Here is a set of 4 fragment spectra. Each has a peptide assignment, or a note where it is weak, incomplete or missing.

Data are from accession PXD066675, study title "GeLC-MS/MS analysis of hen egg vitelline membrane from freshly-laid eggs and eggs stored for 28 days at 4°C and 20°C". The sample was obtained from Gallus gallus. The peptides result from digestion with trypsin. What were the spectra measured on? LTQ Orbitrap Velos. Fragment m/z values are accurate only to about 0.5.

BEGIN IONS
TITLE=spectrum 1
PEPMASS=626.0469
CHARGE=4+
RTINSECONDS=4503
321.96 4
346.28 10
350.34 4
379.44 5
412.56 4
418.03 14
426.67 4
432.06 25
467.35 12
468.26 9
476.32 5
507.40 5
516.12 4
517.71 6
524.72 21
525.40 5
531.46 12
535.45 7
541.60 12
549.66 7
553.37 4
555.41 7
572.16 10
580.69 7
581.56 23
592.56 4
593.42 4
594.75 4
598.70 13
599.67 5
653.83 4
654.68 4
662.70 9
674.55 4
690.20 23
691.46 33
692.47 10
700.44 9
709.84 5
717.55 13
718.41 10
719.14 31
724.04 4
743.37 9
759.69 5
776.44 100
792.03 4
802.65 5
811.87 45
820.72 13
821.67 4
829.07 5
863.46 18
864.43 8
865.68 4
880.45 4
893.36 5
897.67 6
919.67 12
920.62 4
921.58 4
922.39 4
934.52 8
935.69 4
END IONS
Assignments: 379.44 -> y3 +FGR, 507.40 -> y4 +Q, 691.46 -> y6 +PS, 346.28 -> y6++, 820.72 -> y7 +E, 919.67 -> y8 +V, 524.72 -> y9++ +K, 690.20 -> y12++ +FAL, 811.87 -> y15++ +AN[Deamidated]G, 541.60 -> y15+++, 893.36 -> y16++ +Y, 717.55 -> b6, 880.45 -> b7 +Y, 700.44 -> b6-NH3, 863.46 -> b7-NH3, 934.52 -> b8-NH3, 662.70 -> b12-H2O++, 692.47 -> y6 13C, 821.67 -> y7 13C, 864.43 -> b7-NH3 13C, 920.62 -> y8 13C, 935.69 -> b8-NH3 13C
Best match: QFC[Carbamidomethyl]HSGYAN[Deamidated]GFALKVEPSQFGR
Match probability: 0.98
Elemental formula: C112H161N31O33S | Precursor mass error: -0.4 ppm | Matched intensity: 40% | Source protein: Vitelline membrane outer layer protein 1 (VMO1, P41366)

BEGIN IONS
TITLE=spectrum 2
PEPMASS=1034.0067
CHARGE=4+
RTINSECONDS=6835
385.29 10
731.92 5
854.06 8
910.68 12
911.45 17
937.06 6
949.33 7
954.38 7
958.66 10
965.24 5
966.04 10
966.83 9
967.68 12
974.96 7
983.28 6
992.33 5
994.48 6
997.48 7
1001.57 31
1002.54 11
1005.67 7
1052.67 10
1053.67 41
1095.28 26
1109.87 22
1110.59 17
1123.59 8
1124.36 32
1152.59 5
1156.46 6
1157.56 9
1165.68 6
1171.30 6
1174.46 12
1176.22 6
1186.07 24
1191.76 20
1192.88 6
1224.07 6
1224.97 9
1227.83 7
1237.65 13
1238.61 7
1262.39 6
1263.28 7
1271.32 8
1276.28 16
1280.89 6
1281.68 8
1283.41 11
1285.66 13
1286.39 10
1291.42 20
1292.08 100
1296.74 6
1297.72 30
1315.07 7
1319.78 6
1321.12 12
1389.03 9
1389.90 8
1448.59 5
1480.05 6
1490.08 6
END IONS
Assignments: 385.29 -> y3 +PLR, 1052.67 -> y9, 1280.89 -> y11 +EV, 854.06 -> y15++, 910.68 -> y16++ +L, 1109.87 -> y20++, 1448.59 -> y26++, 966.04 -> y26+++, 1186.07 -> y31+++, 1291.42 -> y34+++ +SDD, 1237.65 -> b10, 1238.61 -> b10 13C
Best match: LM[Oxidation]SDDWSTERPFTGFQLGDILNIQAEVSTENHVPLR picked at isotope +1
Match probability: 0.30
Also possible: LM[Oxidation]SDDWSTERPFTGFQLGDILN[Deamidated]IQAEVSTENHVPLR, 0.15; LM[Oxidation]SDDWSTERPFTGFQ[Deamidated]LGDILNIQAEVSTENHVPLR, 0.15; LM[Oxidation]SDDWSTERPFTGFQLGDILNIQAEVSTEN[Deamidated]HVPLR, 0.15

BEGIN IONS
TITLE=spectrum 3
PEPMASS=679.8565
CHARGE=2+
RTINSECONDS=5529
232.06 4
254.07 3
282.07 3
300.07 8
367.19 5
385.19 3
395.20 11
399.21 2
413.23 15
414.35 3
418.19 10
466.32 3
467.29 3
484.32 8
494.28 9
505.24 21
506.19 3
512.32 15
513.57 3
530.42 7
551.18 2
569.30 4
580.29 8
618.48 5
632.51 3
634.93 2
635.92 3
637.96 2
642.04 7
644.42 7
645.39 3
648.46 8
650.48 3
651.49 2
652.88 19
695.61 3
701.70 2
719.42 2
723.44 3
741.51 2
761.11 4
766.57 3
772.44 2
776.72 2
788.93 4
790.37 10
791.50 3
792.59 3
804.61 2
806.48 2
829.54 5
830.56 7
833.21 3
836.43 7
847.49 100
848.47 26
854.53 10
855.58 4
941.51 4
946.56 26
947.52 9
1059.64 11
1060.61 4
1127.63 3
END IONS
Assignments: 232.06 -> y2 +GR, 418.19 -> y3 +W, 505.24 -> y4 +S, 618.48 -> y5 +L, 790.37 -> y7 +DG, 847.49 -> y8 +G, 946.56 -> y9 +V, 1059.64 -> y10 +L, 580.29 -> y11++ +V, 300.07 -> b3 +EAV, 413.23 -> b4 +L, 512.32 -> b5 +V, 569.30 -> b6 +G, 741.51 -> b8 +DG, 854.53 -> b9 +L, 941.51 -> b10 +S, 1127.63 -> b11 +W, 772.44 -> y7-H2O, 829.54 -> y8-H2O, 282.07 -> b3-H2O, 395.20 -> b4-H2O, 494.28 -> b5-H2O, 723.44 -> b8-H2O, 836.43 -> b9-H2O, 385.19 -> a4, 484.32 -> a5, 414.35 -> b4 13C, 506.19 -> y4 13C, 791.50 -> y7 13C, 848.47 -> y8 13C, 855.58 -> b9 13C, 947.52 -> y9 13C, 1060.61 -> y10 13C
Best match: EAVLVGDGLSWGR
Match probability: 0.99
Elemental formula: C60H95N17O19 | Precursor mass error: -0.4 ppm | Matched intensity: 74% | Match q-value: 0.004 | Source protein: Vitelline membrane outer layer protein 1 (VMO1, P41366) | Peptide ends: one end was not made by the enzyme

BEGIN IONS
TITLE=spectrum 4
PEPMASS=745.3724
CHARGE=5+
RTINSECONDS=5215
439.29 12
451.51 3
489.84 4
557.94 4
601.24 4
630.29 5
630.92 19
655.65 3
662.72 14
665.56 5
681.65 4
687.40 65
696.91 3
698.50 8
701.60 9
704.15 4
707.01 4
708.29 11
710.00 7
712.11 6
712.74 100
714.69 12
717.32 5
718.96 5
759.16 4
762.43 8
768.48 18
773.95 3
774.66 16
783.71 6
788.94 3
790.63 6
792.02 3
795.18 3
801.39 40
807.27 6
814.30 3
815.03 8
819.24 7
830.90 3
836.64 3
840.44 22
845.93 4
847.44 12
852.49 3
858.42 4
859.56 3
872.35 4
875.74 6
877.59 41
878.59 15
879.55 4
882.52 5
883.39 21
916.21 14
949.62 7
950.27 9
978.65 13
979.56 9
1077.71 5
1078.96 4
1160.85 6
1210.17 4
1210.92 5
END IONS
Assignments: 877.59 -> y7, 439.29 -> y7++, 978.65 -> y8 +T, 1077.71 -> y9 +V, 774.66 -> y14++, 950.27 -> y26+++, 1210.17 -> b23++, 840.44 -> b24+++ +V, 916.21 -> b26+++ +QV, 762.43 -> y6-H2O, 858.42 -> b8-NH3, 847.44 -> a8, 878.59 -> y7 13C, 979.56 -> y8 13C
Best match: HSSLNAAH[Carbamidomethyl]NTVTFAAGLHEC[Carbamidomethyl]GSVVQVTPDTLIYR
Match probability: 0.15
Also possible: H[Carbamidomethyl]SSLNAAHNTVTFAAGLHEC[Carbamidomethyl]GSVVQVTPDTLIYR, 0.10